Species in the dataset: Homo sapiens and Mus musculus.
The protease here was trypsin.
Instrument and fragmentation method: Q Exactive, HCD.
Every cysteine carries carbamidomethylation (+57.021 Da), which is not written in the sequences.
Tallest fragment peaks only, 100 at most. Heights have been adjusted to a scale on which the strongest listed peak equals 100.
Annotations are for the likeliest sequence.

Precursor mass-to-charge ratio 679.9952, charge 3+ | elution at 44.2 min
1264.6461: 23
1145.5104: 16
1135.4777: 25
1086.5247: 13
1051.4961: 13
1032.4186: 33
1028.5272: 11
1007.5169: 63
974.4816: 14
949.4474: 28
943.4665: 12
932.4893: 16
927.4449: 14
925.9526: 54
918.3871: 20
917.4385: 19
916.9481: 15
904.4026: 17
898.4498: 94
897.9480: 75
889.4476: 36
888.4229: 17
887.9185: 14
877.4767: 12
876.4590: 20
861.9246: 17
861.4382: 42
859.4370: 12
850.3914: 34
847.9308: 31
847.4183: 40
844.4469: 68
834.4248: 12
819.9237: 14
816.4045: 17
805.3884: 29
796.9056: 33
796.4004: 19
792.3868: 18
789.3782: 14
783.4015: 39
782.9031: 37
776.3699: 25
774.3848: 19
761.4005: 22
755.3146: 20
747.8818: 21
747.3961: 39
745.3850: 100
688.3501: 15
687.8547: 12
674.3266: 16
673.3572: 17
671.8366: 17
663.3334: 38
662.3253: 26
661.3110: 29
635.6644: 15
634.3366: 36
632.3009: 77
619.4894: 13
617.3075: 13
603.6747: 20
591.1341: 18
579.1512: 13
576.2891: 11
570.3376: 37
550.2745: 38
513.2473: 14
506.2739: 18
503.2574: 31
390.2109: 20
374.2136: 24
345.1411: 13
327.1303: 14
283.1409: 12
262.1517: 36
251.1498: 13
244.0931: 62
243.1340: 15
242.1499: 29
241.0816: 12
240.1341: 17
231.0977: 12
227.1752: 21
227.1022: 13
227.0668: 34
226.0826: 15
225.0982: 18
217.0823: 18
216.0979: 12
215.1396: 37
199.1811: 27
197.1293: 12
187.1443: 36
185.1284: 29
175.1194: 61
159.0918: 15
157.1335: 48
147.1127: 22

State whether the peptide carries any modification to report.
Nope.

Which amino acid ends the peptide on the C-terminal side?
Residue: arginine (R).

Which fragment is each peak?
175.1194 y1, 216.0979 a2, 226.0826 b2-18, 227.0668 b2-17, 244.0931 b2, 327.1303 b3-18, 345.1411 b3, 374.2136 y3, 503.2574 y4, 632.3009 y5, 674.3266 p-17(3+), 687.8547 y11-18(2+), 688.3501 y11-17(2+), 745.3850 y6, 774.3848 y13-17(2+), 782.9031 y13(2+), 783.4015 y13(2+) 13C, 844.4469 y7, 847.4183 y14(2+), 897.9480 y15(2+), 898.4498 y15(2+) 13C, 1007.5169 y8, 1264.6461 y10

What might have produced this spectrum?
#1 DQTEATQEKYVLEEAQR [99%]